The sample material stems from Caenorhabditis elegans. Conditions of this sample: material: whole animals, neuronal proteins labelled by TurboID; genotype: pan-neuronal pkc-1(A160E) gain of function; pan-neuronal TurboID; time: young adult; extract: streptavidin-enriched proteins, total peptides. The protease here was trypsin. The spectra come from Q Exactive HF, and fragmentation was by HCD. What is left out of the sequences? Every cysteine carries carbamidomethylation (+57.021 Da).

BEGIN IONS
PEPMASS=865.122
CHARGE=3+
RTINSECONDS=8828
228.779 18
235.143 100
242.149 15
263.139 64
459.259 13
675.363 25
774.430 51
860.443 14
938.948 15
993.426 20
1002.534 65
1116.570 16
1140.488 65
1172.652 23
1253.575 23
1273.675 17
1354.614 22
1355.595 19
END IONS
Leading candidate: LQVEHPITECITGIDIVQQMLR
Chance of being right: 90%
Next best: -
Modifications: only the fixed ones | Formula: C112H189N31O35S2 | Monoisotopic mass: 2592.3404 Da | Bond coverage: 6 of 21 | Taxon: Caenorhabditis elegans | Order not fixed by the main ion series: L1-Q2, V3-I11, G13-I14, D15-I16, Q18-R22
Marked peaks: {"y5": 675.363, "y6": 774.430, "y8": 1002.534, "y10": 1172.652, "y11": 1273.675, "b2": 242.149}